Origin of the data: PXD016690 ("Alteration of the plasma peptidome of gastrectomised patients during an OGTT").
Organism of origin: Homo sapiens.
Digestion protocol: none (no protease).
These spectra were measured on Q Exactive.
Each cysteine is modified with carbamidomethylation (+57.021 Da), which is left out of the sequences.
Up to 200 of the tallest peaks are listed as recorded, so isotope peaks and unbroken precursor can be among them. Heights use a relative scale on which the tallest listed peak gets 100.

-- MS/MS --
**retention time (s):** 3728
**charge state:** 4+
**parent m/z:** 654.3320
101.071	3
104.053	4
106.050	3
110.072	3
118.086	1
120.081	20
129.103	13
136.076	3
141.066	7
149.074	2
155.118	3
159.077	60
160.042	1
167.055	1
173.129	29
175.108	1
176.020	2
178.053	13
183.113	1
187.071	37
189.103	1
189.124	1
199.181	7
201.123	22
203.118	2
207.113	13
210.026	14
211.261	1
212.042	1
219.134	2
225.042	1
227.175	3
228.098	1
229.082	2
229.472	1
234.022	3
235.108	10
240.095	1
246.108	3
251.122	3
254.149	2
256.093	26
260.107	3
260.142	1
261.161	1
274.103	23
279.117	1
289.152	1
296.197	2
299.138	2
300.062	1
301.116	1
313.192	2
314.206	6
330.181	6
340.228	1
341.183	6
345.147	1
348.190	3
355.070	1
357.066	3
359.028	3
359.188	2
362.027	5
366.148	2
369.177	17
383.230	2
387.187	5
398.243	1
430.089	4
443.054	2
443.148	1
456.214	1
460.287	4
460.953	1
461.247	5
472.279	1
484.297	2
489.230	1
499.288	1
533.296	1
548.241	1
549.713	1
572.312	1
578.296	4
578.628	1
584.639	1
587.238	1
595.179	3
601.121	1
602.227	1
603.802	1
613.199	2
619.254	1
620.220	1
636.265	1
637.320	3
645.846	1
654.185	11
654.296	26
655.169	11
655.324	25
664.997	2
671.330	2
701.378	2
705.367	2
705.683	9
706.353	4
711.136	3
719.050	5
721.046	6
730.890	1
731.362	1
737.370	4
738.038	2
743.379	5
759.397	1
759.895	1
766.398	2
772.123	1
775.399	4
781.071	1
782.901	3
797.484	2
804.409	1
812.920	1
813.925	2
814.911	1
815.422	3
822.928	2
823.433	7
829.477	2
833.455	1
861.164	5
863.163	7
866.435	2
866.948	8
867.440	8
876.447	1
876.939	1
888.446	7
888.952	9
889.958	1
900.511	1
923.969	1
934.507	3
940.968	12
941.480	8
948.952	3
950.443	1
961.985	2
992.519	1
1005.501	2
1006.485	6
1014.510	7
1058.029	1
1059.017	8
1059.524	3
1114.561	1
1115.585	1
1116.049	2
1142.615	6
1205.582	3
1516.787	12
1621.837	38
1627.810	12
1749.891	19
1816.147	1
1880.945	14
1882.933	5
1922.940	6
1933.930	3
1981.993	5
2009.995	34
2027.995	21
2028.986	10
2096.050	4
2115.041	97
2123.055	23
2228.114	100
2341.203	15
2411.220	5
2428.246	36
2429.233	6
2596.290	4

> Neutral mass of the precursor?
2613.299 Da = 4 × (m/z − 1.00728).

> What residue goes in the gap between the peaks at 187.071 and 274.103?
The residue mass of serine (S) is 87.032, which matches the gap of 87.032.

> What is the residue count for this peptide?
24 amino acid residues.

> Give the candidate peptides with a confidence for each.
- DASLLSFMQGYMKHATKTAKDALS [almost certain, 99%]

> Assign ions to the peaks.
101.071 [imm. Q], 104.053 [imm. M], 106.050 [y1], 110.072 [imm. H], 120.081 [imm. F], 136.076 [imm. Y], 159.077 [a2], 187.071 [b2], 199.181 [LL-CO internal], 201.123 [y2-H2O], 207.113 [SF-CO internal], 219.134 [y2], 227.175 [LL internal], 235.108 [SF internal], 246.108 [a3], 251.122 [FM-CO internal], 256.093 [b3-H2O], 260.107 [MQ internal], 260.142 [MK internal], 274.103 [b3], 279.117 [FM internal], 296.197 [SLL-H2O internal], 314.206 [SLL internal], 330.181 [LSF-H2O internal], 348.190 [LSF internal], 366.148 [SFM internal], 369.177 [b4-H2O], 387.187 [b4], 533.296 [y5], 637.320 [b17^3+], 701.378 [y13^2+], 705.367 [y7], 705.683 [y19^3+], 737.370 [b20^3+], 743.379 [y20^3+], 781.071 [y21^3+], 782.901 [y14^2+], 866.435 [y16-H2O^2+], 866.948 [y16-NH3^2+], 934.507 [y9], 940.968 [y17^2+], 1005.501 [y18-H2O^2+], 1014.510 [y18^2+], 1058.029 [y19^2+], 1114.561 [y20^2+], 1142.615 [y11], 1621.837 [y15], 1749.891 [y16], 1880.945 [y17], 2009.995 [y18-H2O], 2027.995 [y18], 2028.986 [y18 M+1], 2115.041 [y19], 2228.114 [y20], 2341.203 [y21], 2411.220 [y22-NH3], 2428.246 [y22], 2429.233 [y22 M+1]

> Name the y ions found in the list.
y1, y2, y5, y7, y9, y11, y13, y14, y15, y16, y17, y18, y19, y20, y21 and y22.